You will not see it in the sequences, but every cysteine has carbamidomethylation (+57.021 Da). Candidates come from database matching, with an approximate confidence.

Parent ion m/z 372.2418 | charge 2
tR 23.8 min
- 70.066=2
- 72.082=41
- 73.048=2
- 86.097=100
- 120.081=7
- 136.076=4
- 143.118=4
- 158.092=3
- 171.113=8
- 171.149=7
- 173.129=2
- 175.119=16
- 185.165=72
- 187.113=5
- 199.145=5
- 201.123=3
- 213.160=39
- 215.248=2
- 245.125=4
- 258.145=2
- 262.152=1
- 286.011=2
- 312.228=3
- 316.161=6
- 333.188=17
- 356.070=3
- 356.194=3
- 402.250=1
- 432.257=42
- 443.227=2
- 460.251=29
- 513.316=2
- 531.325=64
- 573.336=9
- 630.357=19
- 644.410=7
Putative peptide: VLVVASR (99%)
Mods: none
Formula: C33H62N10O9
Taxon: Frankia alni
Residues whose order the peaks leave open: none
Explained peaks: imm. V 72.082, imm. L/I 86.097, internal VA-CO 143.118, y1-NH3 158.092, internal VA 171.113, internal VV-CO 171.149, y1 175.119, a2 185.165, internal VV 199.145, b2 213.160, y2-NH3 245.125, internal VAS 258.145, y2 262.152, b3 312.228, y3-NH3 316.161, y3 333.188, y4 432.257, y5-H2O 513.316, y5 531.325, y6 644.410

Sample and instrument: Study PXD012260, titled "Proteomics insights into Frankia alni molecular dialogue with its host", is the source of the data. Sample from Frankia alni ACN14a. Proteins briefly run into SDS-PAGE, excised as a single band, trypsin-digested; peptides analysed by nanoLC-MS/MS on a Q Exactive HF. Conditions of this sample: strain: ACN14a. Digest: trypsin.